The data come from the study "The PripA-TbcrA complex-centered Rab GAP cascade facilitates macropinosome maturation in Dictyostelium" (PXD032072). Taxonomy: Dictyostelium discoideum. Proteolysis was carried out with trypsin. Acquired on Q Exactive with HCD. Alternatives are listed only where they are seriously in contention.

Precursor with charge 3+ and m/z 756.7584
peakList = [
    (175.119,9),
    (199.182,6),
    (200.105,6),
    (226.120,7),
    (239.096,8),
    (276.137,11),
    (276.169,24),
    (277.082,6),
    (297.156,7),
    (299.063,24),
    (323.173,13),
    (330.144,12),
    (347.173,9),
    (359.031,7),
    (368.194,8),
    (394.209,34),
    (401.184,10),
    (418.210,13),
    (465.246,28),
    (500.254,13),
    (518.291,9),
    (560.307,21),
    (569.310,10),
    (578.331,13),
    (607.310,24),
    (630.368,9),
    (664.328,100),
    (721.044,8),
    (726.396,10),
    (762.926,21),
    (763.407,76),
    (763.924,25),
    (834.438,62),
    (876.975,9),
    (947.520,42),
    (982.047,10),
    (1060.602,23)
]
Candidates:
1. QFAAVINPPQAAILAVGTTETR	0.99
Calculated monoisotopic mass: 2267.2274 Da
Precursor mass error: +11.4 ppm
Bonds covered: 12 of 21
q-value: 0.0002
Protein match: Dihydrolipoyllysine-residue acetyltransferase component of pyruvate dehydrogenase complex, mitochondrial (pdhC, P36413)
Protein positions: 562-583
Protein's organism: Dictyostelium discoideum
Precursor neutral mass: 2267.253 Da
Order taken from the database: Q1-F2, V5-I6, P8-A12, A15-V16, T18-E20
Matched peaks: 175.119 y1; 200.105 internal QA; 226.120 internal PQ; 276.137 b2; 276.169 y2; 297.156 internal PQA; 323.173 internal PPQ; 330.144 b3-NH3; 347.173 b3; 368.194 internal PQAA; 394.209 internal PPQA; 401.184 b4-NH3; 418.210 b4; 465.246 internal PPQAA; 500.254 b5-NH3; 578.331 internal PPQAAI; 607.310 y5; 630.368 b6; 664.328 y6; 726.396 b7-H2O; 762.926 y15(2+); 834.438 y8; 947.520 y9; 1060.602 y10